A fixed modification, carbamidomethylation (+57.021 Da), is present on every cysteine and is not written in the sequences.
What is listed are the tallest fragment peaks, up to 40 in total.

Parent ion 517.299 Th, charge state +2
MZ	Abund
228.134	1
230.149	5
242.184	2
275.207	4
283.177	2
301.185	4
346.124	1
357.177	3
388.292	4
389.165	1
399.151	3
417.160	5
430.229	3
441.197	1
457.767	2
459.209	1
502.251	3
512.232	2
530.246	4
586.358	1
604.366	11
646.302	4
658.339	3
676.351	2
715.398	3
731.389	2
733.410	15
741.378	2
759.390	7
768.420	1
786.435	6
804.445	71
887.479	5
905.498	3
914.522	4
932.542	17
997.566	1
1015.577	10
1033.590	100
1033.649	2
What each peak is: 275.21 -> y2 +KK | 388.29 -> y3 +L | 604.37 -> y5 +SE | 733.41 -> y6 +E | 804.45 -> y7 +A | 932.54 -> y8 +K | 230.15 -> b2 +TK | 301.19 -> b3 +A | 430.23 -> b4 +E | 646.30 -> b6 +SE | 759.39 -> b7 +L | 887.48 -> b8 +K | 586.36 -> y5-H2O | 715.40 -> y6-H2O | 786.44 -> y7-H2O | 914.52 -> y8-H2O | 457.77 -> y8-H2O++ | 283.18 -> b3-H2O | 741.38 -> b7-H2O | 731.39 -> a7 | 1033.59 -> precursor | 242.18 -> internal LK | 346.12 -> internal ESE | 417.16 -> internal AESE | 459.21 -> internal ESEL
Hits:
* TKAESELKK (prob. 99%)
Calculated monoisotopic mass: 1032.5815 Da | Explained intensity: 88% | Bonds covered: 7 of 8 | Species: Caulobacter vibrioides | Neutral mass: 1032.583 Da

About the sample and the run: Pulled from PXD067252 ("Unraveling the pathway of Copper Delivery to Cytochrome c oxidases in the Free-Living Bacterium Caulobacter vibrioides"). The sample under study is from Caulobacter vibrioides NA1000. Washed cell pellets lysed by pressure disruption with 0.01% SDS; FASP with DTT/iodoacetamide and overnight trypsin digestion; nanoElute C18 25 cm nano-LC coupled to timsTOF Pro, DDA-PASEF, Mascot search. Experimental condition: strain: NA1000; material: whole cells. The protease here was trypsin. MS/MS acquired on timsTOF Pro.